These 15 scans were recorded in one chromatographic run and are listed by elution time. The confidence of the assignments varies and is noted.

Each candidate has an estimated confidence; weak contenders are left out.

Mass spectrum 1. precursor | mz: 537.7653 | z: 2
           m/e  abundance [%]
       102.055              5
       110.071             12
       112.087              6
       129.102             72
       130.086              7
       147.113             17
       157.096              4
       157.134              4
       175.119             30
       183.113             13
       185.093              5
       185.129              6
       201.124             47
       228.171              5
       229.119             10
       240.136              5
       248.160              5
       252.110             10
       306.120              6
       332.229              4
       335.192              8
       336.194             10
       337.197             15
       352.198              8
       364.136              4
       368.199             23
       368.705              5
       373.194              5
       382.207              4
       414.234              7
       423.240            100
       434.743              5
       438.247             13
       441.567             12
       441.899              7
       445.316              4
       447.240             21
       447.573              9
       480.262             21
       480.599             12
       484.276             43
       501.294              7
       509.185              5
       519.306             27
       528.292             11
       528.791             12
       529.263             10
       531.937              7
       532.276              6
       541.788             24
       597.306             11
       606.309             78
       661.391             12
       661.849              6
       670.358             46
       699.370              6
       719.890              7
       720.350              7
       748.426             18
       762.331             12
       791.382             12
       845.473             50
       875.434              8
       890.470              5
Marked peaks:
mz,ion
175.119,y1 +R
762.331,y7
875.434,y8 +I
529.263,b5
382.207,b4-H2O
102.055,E immonium
112.087,R-NH3 immonium
Candidate sequences:
  QAISEDANAR (prob. 0.90)
Taxon: Akkermansia muciniphila
Stretches of unproven order: Q1-A2, S4-E5, D6-A9
Probably co-isolated: EVPSSEIGKK/2 at m/z 537.30, with y1 147.113, b2 229.119, y3 332.229, y4 445.316, y6 661.391, y8 845.473

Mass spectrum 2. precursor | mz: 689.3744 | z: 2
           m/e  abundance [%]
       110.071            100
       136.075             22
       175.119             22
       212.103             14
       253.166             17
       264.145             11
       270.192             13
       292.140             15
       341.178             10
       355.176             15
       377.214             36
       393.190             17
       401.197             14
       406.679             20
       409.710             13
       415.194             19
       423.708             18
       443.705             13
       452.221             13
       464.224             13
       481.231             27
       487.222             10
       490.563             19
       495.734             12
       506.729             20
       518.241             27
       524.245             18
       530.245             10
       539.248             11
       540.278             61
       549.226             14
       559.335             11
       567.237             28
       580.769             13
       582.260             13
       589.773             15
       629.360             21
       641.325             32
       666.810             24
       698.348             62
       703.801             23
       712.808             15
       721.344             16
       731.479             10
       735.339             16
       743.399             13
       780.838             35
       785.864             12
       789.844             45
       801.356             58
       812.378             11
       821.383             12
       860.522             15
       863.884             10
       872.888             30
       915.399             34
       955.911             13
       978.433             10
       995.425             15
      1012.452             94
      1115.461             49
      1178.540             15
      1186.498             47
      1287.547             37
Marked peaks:
mz,ion
175.119,y1 +R
731.479,y6
860.522,y7 +E
559.335,y9²⁺ +EK
Candidate sequences:
  MEEKETTKLLR (prob. 0.90)
Taxon: Akkermansia muciniphila
Stretches of unproven order: M1-E2, E3-K4, T6-L10
Probably co-isolated: LRKCQNCGSSTPGHTACPNCGTYTTR/4 at m/z 689.81, with b2 270.192, y3 377.214, y4 540.278, y5 641.325, y6 698.348, b6 743.399, y7 801.356, y8 915.399, y9 1012.452, y10 1115.461, b11 1178.540, y11 1186.498, y12 1287.547

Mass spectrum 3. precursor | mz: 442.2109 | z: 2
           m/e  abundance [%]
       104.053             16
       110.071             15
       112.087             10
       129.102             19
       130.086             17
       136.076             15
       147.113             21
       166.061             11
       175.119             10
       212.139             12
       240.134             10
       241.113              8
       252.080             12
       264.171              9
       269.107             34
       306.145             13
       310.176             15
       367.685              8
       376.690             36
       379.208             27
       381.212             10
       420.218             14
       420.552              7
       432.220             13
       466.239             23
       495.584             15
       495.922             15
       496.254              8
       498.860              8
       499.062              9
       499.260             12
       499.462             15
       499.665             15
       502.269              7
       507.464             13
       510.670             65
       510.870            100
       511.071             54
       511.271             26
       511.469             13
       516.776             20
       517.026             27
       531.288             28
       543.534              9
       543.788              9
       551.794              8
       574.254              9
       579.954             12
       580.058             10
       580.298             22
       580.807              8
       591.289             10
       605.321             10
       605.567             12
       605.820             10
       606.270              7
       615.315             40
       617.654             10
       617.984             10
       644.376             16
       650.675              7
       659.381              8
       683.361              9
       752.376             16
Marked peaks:
mz,ion
147.113,y1 +K
310.176,y2 +Y
381.212,y3 +A
615.315,y5 +SF
752.376,y6 +H
376.690,y6²⁺
269.107,b2 +MH
129.102,y1-H2O
130.086,y1-NH3
367.685,y6-H2O²⁺
241.113,a2
306.145,SFA internal
104.053,M immonium
110.071,H immonium
136.076,Y immonium
Candidate sequences:
  MHSFAYK (prob. 0.99)
Taxon: Akkermansia muciniphila
Stretches of unproven order: S3-F4

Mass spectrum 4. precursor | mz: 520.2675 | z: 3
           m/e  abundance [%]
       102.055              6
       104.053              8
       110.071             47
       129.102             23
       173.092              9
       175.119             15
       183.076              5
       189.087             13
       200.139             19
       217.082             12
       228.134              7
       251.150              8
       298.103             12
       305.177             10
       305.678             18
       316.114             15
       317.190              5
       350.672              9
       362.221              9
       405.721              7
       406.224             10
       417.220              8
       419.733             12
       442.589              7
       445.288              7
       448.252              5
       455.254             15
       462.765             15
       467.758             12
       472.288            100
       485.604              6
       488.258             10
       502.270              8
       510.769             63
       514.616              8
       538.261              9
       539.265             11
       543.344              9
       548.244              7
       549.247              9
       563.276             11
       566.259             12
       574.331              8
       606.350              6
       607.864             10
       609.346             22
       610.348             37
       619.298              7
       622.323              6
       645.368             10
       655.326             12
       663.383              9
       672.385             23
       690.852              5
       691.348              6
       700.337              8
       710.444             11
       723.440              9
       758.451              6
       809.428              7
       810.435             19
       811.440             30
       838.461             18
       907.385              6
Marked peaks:
mz,ion
175.119,y1 +R
417.220,y4 +GAN
488.258,y5 +A
619.298,y6 +M
129.102,b2²⁺ +KK
102.055,E immonium
104.053,M immonium
Candidate sequences:
  KKGIDPETAMAGANR (prob. 0.90)
Taxon: Akkermansia muciniphila
Stretches of unproven order: G3-A9, G12-N14

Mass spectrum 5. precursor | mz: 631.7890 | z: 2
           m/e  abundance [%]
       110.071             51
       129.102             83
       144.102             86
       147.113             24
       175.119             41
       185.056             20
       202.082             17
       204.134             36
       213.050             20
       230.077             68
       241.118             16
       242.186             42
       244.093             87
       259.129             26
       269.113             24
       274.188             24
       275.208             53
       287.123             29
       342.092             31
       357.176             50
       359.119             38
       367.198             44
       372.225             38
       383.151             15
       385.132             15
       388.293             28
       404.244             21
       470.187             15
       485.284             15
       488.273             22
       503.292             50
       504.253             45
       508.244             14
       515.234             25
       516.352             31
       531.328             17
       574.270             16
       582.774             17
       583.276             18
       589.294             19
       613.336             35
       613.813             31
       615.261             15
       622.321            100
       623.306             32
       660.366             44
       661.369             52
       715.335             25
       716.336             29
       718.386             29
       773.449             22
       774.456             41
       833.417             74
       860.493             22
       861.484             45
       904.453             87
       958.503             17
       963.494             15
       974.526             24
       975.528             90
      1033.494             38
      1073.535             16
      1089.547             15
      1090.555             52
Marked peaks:
mz,ion
147.113,y1 +K
204.134,y2 +G
367.198,y3 +Y
504.253,y4 +H
718.386,y6 +TL
833.417,y7 +D
904.453,y8 +A
1033.494,y9 +E
574.270,y10²⁺ +N
230.077,b2 +DN
359.119,b3 +E
129.102,y1-H2O
508.244,y9-H2O²⁺
213.050,b2-NH3
342.092,b3-NH3
202.082,a2
110.071,H immonium
Candidate sequences:
  DNEADTLHYGK (prob. 0.99)
Taxon: Akkermansia muciniphila
Stretches of unproven order: T6-L7

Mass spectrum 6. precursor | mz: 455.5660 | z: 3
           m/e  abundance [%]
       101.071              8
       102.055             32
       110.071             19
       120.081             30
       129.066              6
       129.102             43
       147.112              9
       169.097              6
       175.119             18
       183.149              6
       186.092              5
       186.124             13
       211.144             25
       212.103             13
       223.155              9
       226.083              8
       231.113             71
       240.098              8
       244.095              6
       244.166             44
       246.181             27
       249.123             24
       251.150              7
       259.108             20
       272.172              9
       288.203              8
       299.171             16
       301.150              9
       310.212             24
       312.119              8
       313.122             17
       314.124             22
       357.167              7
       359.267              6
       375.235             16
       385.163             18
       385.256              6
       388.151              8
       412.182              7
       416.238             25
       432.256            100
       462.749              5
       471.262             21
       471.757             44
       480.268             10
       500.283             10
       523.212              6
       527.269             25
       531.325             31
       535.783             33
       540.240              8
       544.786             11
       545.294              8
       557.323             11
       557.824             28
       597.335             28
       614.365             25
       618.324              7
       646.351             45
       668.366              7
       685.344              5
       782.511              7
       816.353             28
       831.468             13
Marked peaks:
mz,ion
175.119,y1 +R
288.203,y2 +I
375.235,y3 +S
432.256,y4 +G
531.325,y5 +V
646.351,y6 +D
831.468,y8 +GK
416.238,y8²⁺
480.268,y9²⁺ +Q
544.786,y10²⁺ +E
618.324,y11²⁺ +F
471.262,y9-H2O²⁺
471.757,y9-NH3²⁺
535.783,y10-H2O²⁺
259.108,b2-H2O
388.151,b3-H2O
816.353,b7-H2O
102.055,a1
249.123,a2
186.124,GK internal
301.150,GKD internal
101.071,Q immonium
120.081,F immonium
Candidate sequences:
  EFEQGKDVGSIR (prob. 0.99)
Taxon: Akkermansia muciniphila
Stretches of unproven order: G5-K6

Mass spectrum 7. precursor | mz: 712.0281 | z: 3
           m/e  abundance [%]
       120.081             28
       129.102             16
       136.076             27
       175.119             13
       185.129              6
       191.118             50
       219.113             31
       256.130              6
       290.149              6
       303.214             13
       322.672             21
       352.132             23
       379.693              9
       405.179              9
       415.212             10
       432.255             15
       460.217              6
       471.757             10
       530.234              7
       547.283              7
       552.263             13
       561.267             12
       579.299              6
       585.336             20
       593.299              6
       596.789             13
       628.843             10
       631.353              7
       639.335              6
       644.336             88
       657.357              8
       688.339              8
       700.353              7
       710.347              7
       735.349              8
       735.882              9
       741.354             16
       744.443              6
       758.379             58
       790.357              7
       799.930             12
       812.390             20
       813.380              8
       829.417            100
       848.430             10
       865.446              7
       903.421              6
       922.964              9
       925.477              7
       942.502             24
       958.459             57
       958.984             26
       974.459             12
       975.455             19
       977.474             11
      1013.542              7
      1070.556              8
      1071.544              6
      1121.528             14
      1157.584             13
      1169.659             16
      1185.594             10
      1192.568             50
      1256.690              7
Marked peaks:
mz,ion
175.119,y1 +R
303.214,y2 +K
432.255,y3 +E
547.283,y4 +D
644.336,y5 +P
322.672,y5²⁺
758.379,y6 +N
379.693,y6²⁺
829.417,y7 +A
415.212,y7²⁺
942.502,y8 +I
471.757,y8²⁺
1013.542,y9 +A
1070.556,y10 +G
1157.584,y11 +S
579.299,y11²⁺
735.882,y14²⁺ +ALE
799.930,y15²⁺ +K
865.446,y16²⁺ +M
922.964,y17²⁺ +D
219.113,b2 +AF
290.149,b3 +A
405.179,b4 +D
735.349,b7 +MKA
848.430,b8 +L
977.474,b9 +E
1121.528,b11 +SG
561.267,b11²⁺
1192.568,b12 +A
596.789,b12²⁺
741.354,y6-NH3
812.390,y7-NH3
925.477,y8-NH3
552.263,b11-H2O²⁺
191.118,a2
185.129,AL internal
120.081,F immonium
Candidate sequences:
  AFADMKALESGAIANPDEKR (prob. 0.99)
Taxon: Akkermansia muciniphila
Stretches of unproven order: A1-F2
Probably co-isolated: TSGHFPYYQESQYAPIPERDAMEK/4 at m/z 711.83, with b5 530.234, b7 790.357, y8 975.455, y10 1185.594

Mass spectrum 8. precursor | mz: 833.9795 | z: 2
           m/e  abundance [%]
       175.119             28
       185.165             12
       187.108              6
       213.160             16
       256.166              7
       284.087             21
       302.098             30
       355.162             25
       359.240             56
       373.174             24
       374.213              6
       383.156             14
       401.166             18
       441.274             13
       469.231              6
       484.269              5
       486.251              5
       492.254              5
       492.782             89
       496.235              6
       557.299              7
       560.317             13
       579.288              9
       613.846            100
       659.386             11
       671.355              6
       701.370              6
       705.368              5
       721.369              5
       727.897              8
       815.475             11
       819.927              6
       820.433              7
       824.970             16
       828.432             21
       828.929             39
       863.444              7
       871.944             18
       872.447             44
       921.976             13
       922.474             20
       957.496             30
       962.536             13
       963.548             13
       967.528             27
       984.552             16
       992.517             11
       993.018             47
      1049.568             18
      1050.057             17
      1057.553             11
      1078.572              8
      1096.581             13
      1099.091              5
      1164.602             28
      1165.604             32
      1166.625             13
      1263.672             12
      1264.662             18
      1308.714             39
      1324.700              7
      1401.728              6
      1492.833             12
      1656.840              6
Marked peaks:
mz,ion
175.119,y1 +R
359.240,y3 +AI
984.552,y9
492.782,y9²⁺
557.299,y10²⁺ +E
613.846,y11²⁺ +I
671.355,y12²⁺ +D
727.897,y13²⁺ +L
213.160,b2 +LV
441.274,b4 +LD
1308.714,b12
1492.833,b14 +AI
967.528,y9-NH3
484.269,y9-NH3²⁺
1096.581,y10-NH3
185.165,a2
824.970,precursor-H2O²⁺
Candidate sequences:
  LVLDIEPGSRLDAIR (prob. 0.99)
Taxon: Akkermansia muciniphila
Stretches of unproven order: L1-V2, P7-D12, A13-I14
Probably co-isolated: EGDVIAAVSPTGHVSDFGVVSVAQR/3 at m/z 833.10, with b3 302.098, y3 374.213, b4 401.166, y5 560.317, y6 659.386, y8 815.475, y9 962.536, y11 1164.602, y12 1263.672

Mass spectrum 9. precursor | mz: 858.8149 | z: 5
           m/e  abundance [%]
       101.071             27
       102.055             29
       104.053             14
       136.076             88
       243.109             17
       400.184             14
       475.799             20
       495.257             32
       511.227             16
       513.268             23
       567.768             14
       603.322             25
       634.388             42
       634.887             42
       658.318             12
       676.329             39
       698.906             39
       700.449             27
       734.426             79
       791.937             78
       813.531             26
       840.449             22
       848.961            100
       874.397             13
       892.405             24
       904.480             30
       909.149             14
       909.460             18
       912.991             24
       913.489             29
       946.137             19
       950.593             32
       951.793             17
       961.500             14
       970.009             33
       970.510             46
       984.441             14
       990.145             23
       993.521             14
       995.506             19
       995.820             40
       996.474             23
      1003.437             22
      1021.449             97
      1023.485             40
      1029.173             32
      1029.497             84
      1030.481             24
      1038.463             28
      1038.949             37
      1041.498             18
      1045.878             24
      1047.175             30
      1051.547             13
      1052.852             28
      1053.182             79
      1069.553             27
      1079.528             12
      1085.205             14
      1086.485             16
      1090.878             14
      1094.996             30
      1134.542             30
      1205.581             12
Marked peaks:
mz,ion
700.449,y6
813.531,y7 +L
950.593,y8 +H
475.799,y8²⁺
634.388,y11²⁺ +GFI
698.906,y12²⁺ +E
734.426,y13²⁺ +A
791.937,y14²⁺ +D
848.961,y15²⁺ +N
912.991,y16²⁺ +Q
970.009,y17²⁺ +N
1051.547,y18²⁺ +Y
951.793,y25³⁺
1029.173,y27³⁺ +TM
1052.852,y28³⁺ +A
400.184,b4
513.268,b5 +L
676.329,b6 +Y
892.405,b8 +SE
1021.449,b9 +E
1134.542,b10 +I
1205.581,b11 +A
1038.463,b19²⁺
1094.996,b20²⁺ +L
840.449,y15-NH3²⁺
904.480,y16-NH3²⁺
961.500,y17-NH3²⁺
495.257,b5-H2O
658.318,b6-H2O
874.397,b8-H2O
1003.437,b9-H2O
1086.485,b20-NH3²⁺
243.109,NQ internal
101.071,Q immonium
102.055,E immonium
104.053,M immonium
136.076,Y immonium
634.887,y11²⁺ iso1
913.489,y16²⁺ iso1
970.510,y17²⁺ iso1
1053.182,y28³⁺ iso1
Candidate sequences:
  SPQSLYSEEIATMEGGHEELYNQNDAEGFIHLNGLRLK (prob. 0.99)
Taxon: Akkermansia muciniphila
Stretches of unproven order: S1-S4, S7-E8, T12-M13, E14-E19, G28-I30, N33-K38

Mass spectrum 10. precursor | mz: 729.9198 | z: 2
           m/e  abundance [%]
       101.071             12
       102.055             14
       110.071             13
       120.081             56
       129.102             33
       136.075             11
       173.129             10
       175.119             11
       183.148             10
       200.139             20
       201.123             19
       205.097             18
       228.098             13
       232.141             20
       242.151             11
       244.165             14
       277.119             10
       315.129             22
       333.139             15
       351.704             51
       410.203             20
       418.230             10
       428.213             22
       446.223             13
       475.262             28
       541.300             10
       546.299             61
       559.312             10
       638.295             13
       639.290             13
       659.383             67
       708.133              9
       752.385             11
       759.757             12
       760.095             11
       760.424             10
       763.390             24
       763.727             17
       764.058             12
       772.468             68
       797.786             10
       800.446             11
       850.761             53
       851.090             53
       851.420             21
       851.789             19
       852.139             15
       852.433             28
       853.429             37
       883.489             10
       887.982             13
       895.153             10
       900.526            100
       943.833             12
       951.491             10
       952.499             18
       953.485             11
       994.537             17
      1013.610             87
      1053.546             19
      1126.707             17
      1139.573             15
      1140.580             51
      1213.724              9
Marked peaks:
mz,ion
175.119,y1 +R
475.262,y4 +TQA
546.299,y5 +A
659.383,y6 +L
772.468,y7 +L
900.526,y8 +Q
1013.610,y9 +L
1213.724,y11 +SL
333.139,b4
446.223,b5 +L
559.312,b6 +L
800.446,b8 +QL
228.098,b3-H2O
315.129,b4-H2O
428.213,b5-H2O
541.300,b6-H2O
418.230,a5
101.071,Q immonium
Candidate sequences:
  SSASLLQLLATQAR (prob. 0.99)
Taxon: Akkermansia muciniphila
Stretches of unproven order: S1-A3, T11-A13
Probably co-isolated: FGISTVTISSWMK/2 at m/z 728.88, with b2 205.097, y5 638.295, y7 852.433, y8 951.491, y10 1139.573

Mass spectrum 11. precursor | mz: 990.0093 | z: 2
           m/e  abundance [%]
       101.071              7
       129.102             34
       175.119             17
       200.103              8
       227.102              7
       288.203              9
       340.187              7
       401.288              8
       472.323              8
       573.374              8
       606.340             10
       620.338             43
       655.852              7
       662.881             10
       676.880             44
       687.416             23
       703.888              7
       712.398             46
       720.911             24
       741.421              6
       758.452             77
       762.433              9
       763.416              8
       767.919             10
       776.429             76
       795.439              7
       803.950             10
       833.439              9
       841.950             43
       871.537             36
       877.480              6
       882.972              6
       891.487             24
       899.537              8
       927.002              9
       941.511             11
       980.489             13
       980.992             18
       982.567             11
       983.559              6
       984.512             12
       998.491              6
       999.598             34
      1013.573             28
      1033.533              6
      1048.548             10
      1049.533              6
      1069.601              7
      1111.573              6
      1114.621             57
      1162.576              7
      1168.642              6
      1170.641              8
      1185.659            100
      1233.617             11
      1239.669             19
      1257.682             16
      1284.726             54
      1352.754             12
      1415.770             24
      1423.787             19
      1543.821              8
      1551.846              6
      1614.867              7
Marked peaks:
mz,ion
1033.533,y9
1162.576,y10 +E
1233.617,y11 +A
129.102,y1-H2O
980.992,precursor-H2O²⁺
101.071,Q immonium
Candidate sequences:
  FKLDEIAEALETNVQMK (prob. 0.60)
Probably co-isolated: KLSALRTENPELAQMVADQIANTALLR/3 at m/z 989.54, with y1 175.119, y2 288.203, y3 401.288, y4 472.323, y5 573.374, y6 687.416, y7 758.452, y8 871.537, b8 899.537, y9 999.598, b9 1013.573, y10 1114.621, y11 1185.659, b11 1239.669, y12 1284.726, b12 1352.754, y13 1415.770, b13 1423.787, y14 1543.821, b14 1551.846, y15 1614.867

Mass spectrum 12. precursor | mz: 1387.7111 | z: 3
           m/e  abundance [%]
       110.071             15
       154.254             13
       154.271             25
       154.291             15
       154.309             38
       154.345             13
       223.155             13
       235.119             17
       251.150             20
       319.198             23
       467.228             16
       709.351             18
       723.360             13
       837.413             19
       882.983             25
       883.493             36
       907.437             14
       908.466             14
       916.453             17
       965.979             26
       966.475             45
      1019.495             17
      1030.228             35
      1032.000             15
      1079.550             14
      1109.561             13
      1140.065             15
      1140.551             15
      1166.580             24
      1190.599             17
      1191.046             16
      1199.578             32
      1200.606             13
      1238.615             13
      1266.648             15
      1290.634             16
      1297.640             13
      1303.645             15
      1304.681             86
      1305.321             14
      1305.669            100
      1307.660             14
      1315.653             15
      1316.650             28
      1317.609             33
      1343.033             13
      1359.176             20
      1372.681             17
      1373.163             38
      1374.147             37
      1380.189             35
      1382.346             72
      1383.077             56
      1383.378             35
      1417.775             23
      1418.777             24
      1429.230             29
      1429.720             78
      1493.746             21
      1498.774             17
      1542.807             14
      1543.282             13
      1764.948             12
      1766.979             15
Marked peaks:
mz,ion
319.198,y3 +TAK
723.360,y7
1304.681,y13
1417.775,y14 +I
1764.948,y17 +PHL
882.983,y17²⁺
1429.720,y28²⁺
251.150,b2 +HL
467.228,b4 +SE
709.351,b6 +IE
837.413,b7 +Q
1079.550,b9 +EL
1166.580,b10 +S
1303.645,b11 +H
916.453,b17²⁺
965.979,b18²⁺ +V
1372.681,b25²⁺
1429.230,b26²⁺ +I
1190.599,y12-NH3
907.437,b17-H2O²⁺
1238.615,b23-H2O²⁺
223.155,a2
110.071,H immonium
883.493,y17²⁺ iso1
966.475,b18²⁺ iso1
1418.777,y14 iso1
Candidate sequences:
  HLSEIEQELSHAAGETVVMSFTPHLIPVNTGICSTITAK (prob. 0.90)
Taxon: Akkermansia muciniphila
Stretches of unproven order: H1-L2, S3-E4, I5-E6, E8-L9, A12-V17, M19-T22, P23-L25, P27-I32, C33-I36, T37-K39

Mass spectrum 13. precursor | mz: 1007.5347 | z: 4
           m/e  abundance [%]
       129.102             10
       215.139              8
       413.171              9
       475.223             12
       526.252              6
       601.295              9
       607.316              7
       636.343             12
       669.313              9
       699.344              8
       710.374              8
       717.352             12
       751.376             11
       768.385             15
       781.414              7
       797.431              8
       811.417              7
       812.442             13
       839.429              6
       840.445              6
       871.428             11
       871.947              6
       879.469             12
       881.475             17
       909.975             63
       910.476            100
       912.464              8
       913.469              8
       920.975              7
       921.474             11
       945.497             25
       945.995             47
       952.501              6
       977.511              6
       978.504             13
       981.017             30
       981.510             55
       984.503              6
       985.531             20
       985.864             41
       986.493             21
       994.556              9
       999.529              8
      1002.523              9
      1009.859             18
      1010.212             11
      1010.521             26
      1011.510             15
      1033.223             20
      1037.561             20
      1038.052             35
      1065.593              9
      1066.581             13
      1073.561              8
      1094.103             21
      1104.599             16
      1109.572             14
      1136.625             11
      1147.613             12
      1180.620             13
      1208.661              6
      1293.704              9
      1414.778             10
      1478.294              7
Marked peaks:
mz,ion
636.343,y6
751.376,y7 +D
879.469,y8 +K
1010.521,y9 +M
1109.572,y10 +V
1180.620,y11 +A
1293.704,y12 +L
909.975,y17²⁺
945.497,y18²⁺ +A
981.017,y19²⁺ +A
1037.561,y20²⁺ +L
1094.103,y21²⁺ +L
985.531,y28³⁺
1066.581,y31³⁺ +TAA
215.139,b2 +LT
475.223,b4 +ME
717.352,b6 +LE
1002.523,b9 +LTA
1073.561,b10 +A
871.428,b16²⁺
920.975,b17²⁺ +V
977.511,b18²⁺ +L
699.344,b6-H2O
913.469,b8-H2O
984.503,b9-H2O
912.464,b17-NH3²⁺
413.171,PEGE internal
526.252,PEGEL internal
910.476,y17²⁺ iso1
921.474,b17²⁺ iso1
945.995,y18²⁺ iso1
981.510,y19²⁺ iso1
985.864,y28³⁺ iso1
Candidate sequences:
  LTMELELTAAPEGKEQVLLAAPEGELLAVMKDGTVGFR (prob. 0.99)
Taxon: Akkermansia muciniphila
Stretches of unproven order: L1-T2, M3-E4, L5-E6, T8-A9, P11-Q16, P22-L26, G33-R38

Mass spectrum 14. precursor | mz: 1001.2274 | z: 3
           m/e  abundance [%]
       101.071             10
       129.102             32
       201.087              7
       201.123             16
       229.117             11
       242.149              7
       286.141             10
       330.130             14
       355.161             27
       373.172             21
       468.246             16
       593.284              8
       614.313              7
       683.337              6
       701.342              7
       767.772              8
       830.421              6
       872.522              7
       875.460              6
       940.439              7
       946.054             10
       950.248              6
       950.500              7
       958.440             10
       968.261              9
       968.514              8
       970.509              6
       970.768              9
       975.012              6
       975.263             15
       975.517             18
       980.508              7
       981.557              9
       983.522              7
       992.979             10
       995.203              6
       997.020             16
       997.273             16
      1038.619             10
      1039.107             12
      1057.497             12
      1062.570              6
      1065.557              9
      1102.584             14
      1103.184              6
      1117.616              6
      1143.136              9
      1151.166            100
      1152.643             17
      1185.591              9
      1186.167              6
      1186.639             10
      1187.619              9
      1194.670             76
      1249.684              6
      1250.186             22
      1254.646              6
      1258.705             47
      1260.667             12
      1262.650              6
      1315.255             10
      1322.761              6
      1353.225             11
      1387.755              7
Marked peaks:
mz,ion
872.522,y15²⁺
946.054,y16²⁺ +F
1038.619,y18²⁺ +NA
1151.166,y20²⁺ +PQ
1194.670,y21²⁺ +S
1258.705,y22²⁺ +Q
1315.255,y23²⁺ +I
229.117,b2 +DL
286.141,b3 +G
373.172,b4 +S
614.313,b6 +IQ
701.342,b7 +S
1186.167,y21-NH3²⁺
1249.684,y22-H2O²⁺
1250.186,y22-NH3²⁺
355.161,b4-H2O
468.246,b5-H2O
683.337,b7-H2O
201.123,a2
995.203,precursor-H2O³⁺
242.149,IQ internal
101.071,Q immonium
Candidate sequences:
  DLGSIQSPQNAFLLNLGLETLHLRVPR (prob. 0.90)
Taxon: Akkermansia muciniphila
Stretches of unproven order: D1-L2, P8-Q9, N10-A11, L13-R27

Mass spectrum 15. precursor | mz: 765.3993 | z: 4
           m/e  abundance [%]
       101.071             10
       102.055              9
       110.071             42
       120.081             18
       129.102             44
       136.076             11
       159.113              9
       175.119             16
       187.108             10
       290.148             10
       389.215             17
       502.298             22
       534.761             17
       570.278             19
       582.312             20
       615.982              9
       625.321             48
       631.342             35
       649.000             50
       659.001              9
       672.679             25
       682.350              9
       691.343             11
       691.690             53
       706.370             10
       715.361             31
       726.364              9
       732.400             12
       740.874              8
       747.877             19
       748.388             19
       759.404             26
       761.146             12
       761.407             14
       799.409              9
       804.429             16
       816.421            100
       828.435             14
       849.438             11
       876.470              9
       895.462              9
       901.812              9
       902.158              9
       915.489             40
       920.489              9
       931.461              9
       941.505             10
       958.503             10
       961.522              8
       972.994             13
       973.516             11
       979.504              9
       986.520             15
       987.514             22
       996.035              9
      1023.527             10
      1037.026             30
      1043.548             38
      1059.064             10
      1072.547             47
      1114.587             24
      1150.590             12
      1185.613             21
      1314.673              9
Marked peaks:
mz,ion
175.119,y1 +R
290.148,y2 +D
389.215,y3 +V
502.298,y4 +L
631.342,y5 +E
759.404,y6 +Q
816.421,y7 +G
915.489,y8 +V
986.520,y9 +A
1043.548,y10 +G
1114.587,y11 +A
1185.613,y12 +A
1314.673,y13 +E
726.364,y14²⁺ +H
996.035,y19²⁺
187.108,b2 +VS
931.461,b8
534.761,b9²⁺ +H
570.278,b10²⁺ +A
691.343,b12²⁺ +IE
747.877,b13²⁺ +L
804.429,b14²⁺ +L
582.312,b15³⁺ +H
625.321,b16³⁺ +E
972.994,b17²⁺ +A
649.000,b17³⁺
672.679,b18³⁺ +A
1037.026,b19²⁺ +G
691.690,b19³⁺
1072.547,b20²⁺ +A
715.361,b20³⁺
748.388,b21³⁺ +V
1150.590,b22²⁺ +G
895.462,y17-NH3²⁺
987.514,y19-NH3²⁺
159.113,a2
761.146,precursor-NH3⁴⁺
101.071,Q immonium
102.055,E immonium
110.071,H immonium
Candidate sequences:
  VSLDKQMEHAIELLHEAAGAVGQELVDR (prob. 0.99)
Taxon: Akkermansia muciniphila
Stretches of unproven order: V1-S2, L3-E8, I11-E12

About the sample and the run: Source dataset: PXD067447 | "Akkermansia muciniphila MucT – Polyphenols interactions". Sample species: Akkermansia muciniphila ATCC BAA-835. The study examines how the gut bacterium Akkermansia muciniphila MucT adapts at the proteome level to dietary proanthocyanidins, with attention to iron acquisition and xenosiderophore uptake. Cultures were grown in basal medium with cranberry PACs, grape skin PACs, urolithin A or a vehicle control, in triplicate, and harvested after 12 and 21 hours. Sample details: strain: MucT (ATCC BAA-835); material: cells; medium: basal medium; treatment: vehicle control; time: 12 h. Proteolysis was carried out with trypsin. Fragment spectra were generated by HCD and measured on Orbitrap Exploris 480.